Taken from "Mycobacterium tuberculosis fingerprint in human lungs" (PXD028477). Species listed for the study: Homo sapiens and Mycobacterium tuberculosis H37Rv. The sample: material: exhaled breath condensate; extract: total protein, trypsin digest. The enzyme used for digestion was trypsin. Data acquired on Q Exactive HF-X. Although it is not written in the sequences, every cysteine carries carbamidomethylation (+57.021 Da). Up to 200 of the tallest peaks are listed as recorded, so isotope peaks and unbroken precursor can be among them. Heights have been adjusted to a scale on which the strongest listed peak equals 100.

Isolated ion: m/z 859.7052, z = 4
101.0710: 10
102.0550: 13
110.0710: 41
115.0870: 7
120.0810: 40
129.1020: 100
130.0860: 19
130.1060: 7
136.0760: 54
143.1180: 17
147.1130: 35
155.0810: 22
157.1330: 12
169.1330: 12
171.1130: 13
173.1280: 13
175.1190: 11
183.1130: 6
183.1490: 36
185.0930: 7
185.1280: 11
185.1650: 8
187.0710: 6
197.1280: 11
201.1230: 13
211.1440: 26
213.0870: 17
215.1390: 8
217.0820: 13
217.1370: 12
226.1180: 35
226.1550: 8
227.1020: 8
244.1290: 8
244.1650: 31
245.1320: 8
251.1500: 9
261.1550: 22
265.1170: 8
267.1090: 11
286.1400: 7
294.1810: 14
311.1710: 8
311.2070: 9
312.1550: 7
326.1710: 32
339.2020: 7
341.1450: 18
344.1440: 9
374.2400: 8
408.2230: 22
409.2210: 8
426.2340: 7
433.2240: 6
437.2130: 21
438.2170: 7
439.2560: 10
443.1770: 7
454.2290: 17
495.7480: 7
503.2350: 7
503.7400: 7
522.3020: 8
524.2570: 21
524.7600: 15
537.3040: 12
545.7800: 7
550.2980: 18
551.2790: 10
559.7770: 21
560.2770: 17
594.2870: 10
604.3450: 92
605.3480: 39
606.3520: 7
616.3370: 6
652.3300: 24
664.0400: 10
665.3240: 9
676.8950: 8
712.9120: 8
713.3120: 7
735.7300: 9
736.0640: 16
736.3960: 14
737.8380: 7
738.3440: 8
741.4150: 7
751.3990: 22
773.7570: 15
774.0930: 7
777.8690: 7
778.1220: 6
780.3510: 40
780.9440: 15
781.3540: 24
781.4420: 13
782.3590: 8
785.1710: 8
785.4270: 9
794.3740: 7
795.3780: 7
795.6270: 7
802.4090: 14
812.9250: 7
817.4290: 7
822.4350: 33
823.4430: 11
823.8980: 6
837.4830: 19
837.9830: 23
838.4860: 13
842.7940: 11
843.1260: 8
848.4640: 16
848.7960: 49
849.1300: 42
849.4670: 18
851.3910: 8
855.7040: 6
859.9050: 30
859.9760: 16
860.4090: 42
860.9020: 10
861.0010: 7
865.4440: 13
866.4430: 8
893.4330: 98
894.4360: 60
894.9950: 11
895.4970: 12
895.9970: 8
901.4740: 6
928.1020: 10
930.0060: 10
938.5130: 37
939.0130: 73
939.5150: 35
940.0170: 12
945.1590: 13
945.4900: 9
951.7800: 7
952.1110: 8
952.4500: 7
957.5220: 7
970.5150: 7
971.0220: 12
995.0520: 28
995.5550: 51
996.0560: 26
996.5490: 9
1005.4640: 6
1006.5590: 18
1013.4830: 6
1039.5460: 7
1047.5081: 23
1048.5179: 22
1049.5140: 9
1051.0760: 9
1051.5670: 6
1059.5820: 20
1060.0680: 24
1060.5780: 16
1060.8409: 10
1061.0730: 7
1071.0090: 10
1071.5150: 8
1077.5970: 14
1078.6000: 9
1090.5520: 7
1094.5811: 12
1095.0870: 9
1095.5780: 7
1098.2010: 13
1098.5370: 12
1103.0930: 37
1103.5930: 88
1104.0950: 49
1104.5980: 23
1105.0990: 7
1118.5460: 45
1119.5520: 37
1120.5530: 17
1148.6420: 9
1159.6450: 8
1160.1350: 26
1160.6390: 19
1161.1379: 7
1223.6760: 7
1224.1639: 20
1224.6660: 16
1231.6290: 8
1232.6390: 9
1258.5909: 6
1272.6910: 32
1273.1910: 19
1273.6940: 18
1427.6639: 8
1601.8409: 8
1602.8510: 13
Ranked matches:
1. AVEHLDDLPGALSELSDLHAHKLRVDPVNFK	99%
Chemical formula: C153H243N43O47; Theoretical neutral mass: 3434.7947 Da; Precursor error: -0.9 ppm; Backbone bonds with an ion: 21 of 30; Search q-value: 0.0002; Protein: Hemoglobin subunit alpha (HBA, P01966); Location: 70-100; Observed mass: 3434.792 Da; Order taken from the database: A1-V2, E3-H4, H19-A20, H21-D26, P27-V28
Marked peaks: 147.1130 [y1 +K], 294.1810 [y2 +F], 408.2230 [y3 +N], 604.3450 [y5 +PV], 676.8950 [y11^2], 780.9440 [y13^2 +HA], 837.4830 [y14^2 +L], 894.9950 [y15^2 +D], 938.5130 [y16^2 +S], 995.0520 [y17^2 +L], 1059.5820 [y18^2 +E], 1103.0930 [y19^2 +S], 735.7300 [y19^3], 1159.6450 [y20^2 +L], 848.4640 [y23^3 +PGA], 171.1130 [b2 +AV], 437.2130 [b4 +EH], 550.2980 [b5 +L], 665.3240 [b6 +D], 780.3510 [b7 +D], 893.4330 [b8 +L], 495.7480 [b9^2 +P], 1047.5081 [b10 +G], 524.2570 [b10^2], 1118.5460 [b11 +A], 559.7770 [b11^2], 1231.6290 [b12 +L], 129.1020 [y1-H2O], 130.0860 [y1-NH3], 957.5220 [y8-NH3], 930.0060 [y16-NH3^2], 1094.5811 [y19-NH3^2], 143.1180 [a2], 409.2210 [a4], 522.3020 [a5], 865.4440 [a8], 1090.5520 [a11], 226.1180 [int PGA], 311.1710 [int PVN], 312.1550 [int VDP], 326.1710 [int DLP], 339.2020 [int LPGA], 344.1440 [int LDD], 426.2340 [int PGALS], 102.0550 [imm. E], 110.0710 [imm. H], 120.0810 [imm. F], 130.1060 [y1-H2O 13C], 438.2170 [b4 13C], 524.7600 [b10^2 13C], 560.2770 [b11^2 13C], 605.3480 [y5 13C], 606.3520 [y5 13C2], 736.0640 [y19^3 13C], 736.3960 [y19^3 13C2], 781.3540 [b7 13C], 781.4420 [y13^2 13C], 782.3590 [b7 13C2], 837.9830 [y14^2 13C], 838.4860 [y14^2 13C2], 866.4430 [a8 13C], 894.4360 [b8 13C], 895.4970 [y15^2 13C], 895.9970 [y15^2 13C2], 939.0130 [y16^2 13C], 939.5150 [y16^2 13C2], 940.0170 [y16^2 13C3], 995.5550 [y17^2 13C], 996.0560 [y17^2 13C2], 996.5490 [y17^2 13C3], 1048.5179 [b10 13C], 1049.5140 [b10 13C2], 1095.0870 [y19-NH3^2 13C], 1103.5930 [y19^2 13C], 1104.0950 [y19^2 13C2], 1104.5980 [y19^2 13C3], 1119.5520 [b11 13C], 1120.5530 [b11 13C2], 1232.6390 [b12 13C]